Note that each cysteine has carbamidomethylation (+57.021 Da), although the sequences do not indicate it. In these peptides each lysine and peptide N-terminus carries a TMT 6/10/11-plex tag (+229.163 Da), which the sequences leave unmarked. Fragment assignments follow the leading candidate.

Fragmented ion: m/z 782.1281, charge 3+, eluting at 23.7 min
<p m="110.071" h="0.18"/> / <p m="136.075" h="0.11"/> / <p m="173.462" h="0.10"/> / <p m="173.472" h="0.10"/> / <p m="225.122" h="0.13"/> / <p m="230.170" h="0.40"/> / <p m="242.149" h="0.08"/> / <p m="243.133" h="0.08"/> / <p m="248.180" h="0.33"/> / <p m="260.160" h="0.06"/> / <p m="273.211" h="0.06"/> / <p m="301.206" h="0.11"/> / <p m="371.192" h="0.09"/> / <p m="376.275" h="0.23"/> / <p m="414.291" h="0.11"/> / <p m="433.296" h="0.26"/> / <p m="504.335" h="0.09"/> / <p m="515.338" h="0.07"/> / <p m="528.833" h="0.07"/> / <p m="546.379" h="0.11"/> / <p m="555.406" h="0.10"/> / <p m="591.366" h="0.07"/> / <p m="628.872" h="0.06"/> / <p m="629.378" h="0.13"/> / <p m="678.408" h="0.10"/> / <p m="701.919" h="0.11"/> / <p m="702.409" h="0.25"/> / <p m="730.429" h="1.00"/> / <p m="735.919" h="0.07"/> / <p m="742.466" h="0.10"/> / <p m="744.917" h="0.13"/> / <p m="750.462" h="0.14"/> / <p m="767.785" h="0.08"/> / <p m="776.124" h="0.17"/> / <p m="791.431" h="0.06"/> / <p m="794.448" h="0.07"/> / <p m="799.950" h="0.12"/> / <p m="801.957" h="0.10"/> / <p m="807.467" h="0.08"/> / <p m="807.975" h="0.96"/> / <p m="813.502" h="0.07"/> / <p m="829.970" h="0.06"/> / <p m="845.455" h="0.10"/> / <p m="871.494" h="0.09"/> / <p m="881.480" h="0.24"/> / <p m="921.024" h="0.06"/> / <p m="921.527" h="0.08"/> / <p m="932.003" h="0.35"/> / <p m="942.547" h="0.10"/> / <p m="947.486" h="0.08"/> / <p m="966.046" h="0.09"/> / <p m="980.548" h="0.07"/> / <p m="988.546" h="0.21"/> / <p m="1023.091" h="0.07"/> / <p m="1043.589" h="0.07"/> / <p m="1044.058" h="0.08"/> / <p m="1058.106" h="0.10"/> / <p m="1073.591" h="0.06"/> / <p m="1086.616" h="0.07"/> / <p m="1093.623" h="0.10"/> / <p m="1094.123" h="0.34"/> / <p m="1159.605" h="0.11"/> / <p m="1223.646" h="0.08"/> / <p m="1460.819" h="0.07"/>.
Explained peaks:
230.170 → cleaved tag
273.211 → a1+
301.206 → b1+
376.275 → y1+
414.291 → b2+
504.335 → y2+
515.338 → b3+
629.378 → b4+
701.919 → y8++
730.429 → y4+
742.466 → b5+
750.462 → b10++
776.124 → precursor-H2O+++
801.957 → y10++
807.975 → b11++
813.502 → b6+
845.455 → y5+
921.024 → b13++
921.527 → b13++ isotope
942.547 → b7+
966.046 → y13++
1043.589 → b8+
Potential peptides:
- ALTNLAETVKDPEQK: 0.99
Modifications: only the fixed ones | Molecular formula: C95[13C]12H181N22[15N]3O32 | Calculated monoisotopic mass: 2343.3618 Da | Precursor error: +0.3 ppm | Explained intensity: 46% | From protein: UTP--glucose-1-phosphate uridylyltransferase (CTHT_0053750, G0SBJ0) | Position in protein: 132-146 | Stretches of unproven order: V9-K10, P12-E13

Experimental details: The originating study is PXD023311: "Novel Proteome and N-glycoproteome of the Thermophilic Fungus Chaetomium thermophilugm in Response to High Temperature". This one is from Thermochaetoides thermophila. Proteolysis: trypsin. Fragmentation was carried out by HCD, with Q Exactive Plus as the instrument.